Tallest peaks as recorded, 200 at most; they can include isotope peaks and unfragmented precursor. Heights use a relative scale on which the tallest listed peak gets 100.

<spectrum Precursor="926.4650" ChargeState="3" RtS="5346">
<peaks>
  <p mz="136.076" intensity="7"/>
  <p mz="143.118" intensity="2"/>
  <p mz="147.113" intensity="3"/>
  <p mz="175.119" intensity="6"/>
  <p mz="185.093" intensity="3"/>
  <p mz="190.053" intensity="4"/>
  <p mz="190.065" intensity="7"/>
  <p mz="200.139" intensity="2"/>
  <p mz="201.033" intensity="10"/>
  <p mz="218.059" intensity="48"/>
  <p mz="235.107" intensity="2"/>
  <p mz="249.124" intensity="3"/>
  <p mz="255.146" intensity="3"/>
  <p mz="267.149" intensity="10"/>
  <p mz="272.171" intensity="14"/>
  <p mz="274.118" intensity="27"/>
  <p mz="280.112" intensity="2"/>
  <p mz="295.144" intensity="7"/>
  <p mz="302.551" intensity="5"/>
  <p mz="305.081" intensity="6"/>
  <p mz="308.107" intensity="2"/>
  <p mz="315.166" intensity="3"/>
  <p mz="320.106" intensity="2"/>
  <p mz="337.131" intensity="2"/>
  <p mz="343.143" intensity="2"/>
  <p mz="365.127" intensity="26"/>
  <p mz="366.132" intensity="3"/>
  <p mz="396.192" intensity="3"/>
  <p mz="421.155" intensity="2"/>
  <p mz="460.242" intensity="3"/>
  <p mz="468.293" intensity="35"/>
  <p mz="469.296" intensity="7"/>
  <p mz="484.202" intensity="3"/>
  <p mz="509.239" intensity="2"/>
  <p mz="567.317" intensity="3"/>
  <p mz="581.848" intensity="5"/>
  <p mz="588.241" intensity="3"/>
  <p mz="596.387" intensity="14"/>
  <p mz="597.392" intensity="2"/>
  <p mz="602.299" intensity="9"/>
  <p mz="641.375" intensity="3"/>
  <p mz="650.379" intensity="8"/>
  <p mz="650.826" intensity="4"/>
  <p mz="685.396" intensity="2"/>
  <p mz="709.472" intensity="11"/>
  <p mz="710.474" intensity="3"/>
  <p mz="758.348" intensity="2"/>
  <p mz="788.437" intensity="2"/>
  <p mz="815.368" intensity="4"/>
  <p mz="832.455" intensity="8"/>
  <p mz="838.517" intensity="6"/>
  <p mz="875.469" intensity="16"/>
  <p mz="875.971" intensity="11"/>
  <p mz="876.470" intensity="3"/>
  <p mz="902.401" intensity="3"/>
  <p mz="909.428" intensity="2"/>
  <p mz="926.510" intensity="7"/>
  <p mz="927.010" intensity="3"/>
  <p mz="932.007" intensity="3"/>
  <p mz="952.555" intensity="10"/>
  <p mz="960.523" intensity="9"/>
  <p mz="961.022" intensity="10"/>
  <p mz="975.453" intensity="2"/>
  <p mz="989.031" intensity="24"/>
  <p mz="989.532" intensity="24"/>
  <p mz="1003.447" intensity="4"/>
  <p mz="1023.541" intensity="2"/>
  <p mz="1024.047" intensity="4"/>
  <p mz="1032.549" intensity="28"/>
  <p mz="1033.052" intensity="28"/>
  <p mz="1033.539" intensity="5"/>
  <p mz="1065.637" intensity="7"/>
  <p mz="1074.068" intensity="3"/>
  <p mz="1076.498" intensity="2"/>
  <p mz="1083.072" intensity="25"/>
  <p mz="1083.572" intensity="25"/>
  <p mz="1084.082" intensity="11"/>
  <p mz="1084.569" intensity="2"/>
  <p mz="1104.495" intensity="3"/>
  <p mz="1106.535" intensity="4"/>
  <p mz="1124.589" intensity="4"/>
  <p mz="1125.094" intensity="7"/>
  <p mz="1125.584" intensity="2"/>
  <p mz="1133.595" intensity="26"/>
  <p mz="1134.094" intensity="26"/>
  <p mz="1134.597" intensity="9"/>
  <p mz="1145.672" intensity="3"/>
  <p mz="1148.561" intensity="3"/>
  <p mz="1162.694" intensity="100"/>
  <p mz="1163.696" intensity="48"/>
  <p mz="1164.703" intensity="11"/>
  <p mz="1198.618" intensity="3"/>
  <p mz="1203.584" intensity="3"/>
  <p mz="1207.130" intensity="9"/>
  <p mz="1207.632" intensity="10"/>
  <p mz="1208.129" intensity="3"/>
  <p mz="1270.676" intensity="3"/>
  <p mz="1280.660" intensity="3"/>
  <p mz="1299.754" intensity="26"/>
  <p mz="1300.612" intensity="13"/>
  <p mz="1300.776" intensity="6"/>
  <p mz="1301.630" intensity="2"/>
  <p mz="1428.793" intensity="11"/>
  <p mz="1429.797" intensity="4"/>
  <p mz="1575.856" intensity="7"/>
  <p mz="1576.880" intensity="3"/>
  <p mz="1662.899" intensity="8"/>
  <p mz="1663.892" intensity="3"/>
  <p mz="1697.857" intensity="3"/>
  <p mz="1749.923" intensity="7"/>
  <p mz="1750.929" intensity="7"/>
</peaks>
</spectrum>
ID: GC[Carbamidomethyl]FFTTSGGLSSFEHPLNELKPVPR
How sure: 99%
Mods: carbamidomethylation on C2; Elemental formula: C125H189N33O37S; Calculated monoisotopic mass: 2776.3643 Da; Precursor mass error: +3.2 ppm; Intensity explained: 81%; Bonds covered: 22 of 24; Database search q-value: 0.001; Protein match: Stem-specific protein TSJT1 (KK1_007673, A0A151U6S1); Taxon: Cajanus cajan; Precursor neutral mass: 2776.373 Da; Residues the ladder does not order: G1-C2, P22-V23
Fragment matches:
y(1): 175.119
y(2): 272.171
y(4): 468.293
y(5): 596.387
y(6): 709.472
y(7): 838.517
y(8): 952.555
y(9): 1065.637
y(10): 1162.694
y(10)++: 581.848
y(11): 1299.754
y(11)++: 650.379
y(12): 1428.793
y(13): 1575.856
y(13)++: 788.437
y(14): 1662.899
y(15): 1749.923
y(15)++: 875.469
y(16)++: 932.007
y(17)++: 960.523
y(18)++: 989.031
y(19)++: 1032.549
y(20)++: 1083.072
y(21)++: 1133.595
y(22)++: 1207.130
y(23)++: 1280.660
b(2): 218.059
b(3): 365.127
y(2)-NH3: 255.146
y(10)-NH3: 1145.672
y(11)-H2O++: 641.375
y(19)-H2O++: 1023.541
y(20)-H2O++: 1074.068
y(21)-H2O++: 1124.589
y(21)-NH3++: 1125.094
y(22)-NH3++: 1198.618
a(2): 190.065
a(3): 337.131
int. SF: 235.107
int. FT: 249.124
int. FF-CO: 267.149
int. C[Carbamidomethyl]F-CO: 280.112
int. FF: 295.144
int. C[Carbamidomethyl]F: 308.107
int. SGGL: 315.166
int. FFT: 396.192
int. PLNEL: 567.317
b(3) iso1: 366.132
y(4) iso1: 469.296
y(5) iso1: 597.392
y(6) iso1: 710.474
y(15)++ iso1: 875.971
y(15)++ iso2: 876.470
y(17)++ iso1: 961.022
y(18)++ iso1: 989.532
y(19)-H2O++ iso1: 1024.047
y(19)++ iso1: 1033.052
y(20)++ iso1: 1083.572
y(20)++ iso2: 1084.082
y(21)++ iso1: 1134.094
y(21)++ iso2: 1134.597
y(10) iso1: 1163.696
y(10) iso2: 1164.703
y(22)++ iso1: 1207.632
y(22)++ iso2: 1208.129
y(12) iso1: 1429.797
y(14) iso1: 1663.892
y(15) iso1: 1750.929

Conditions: This sample is of Cajanus cajan origin. Digested with trypsin. MS instrument: Q Exactive HF.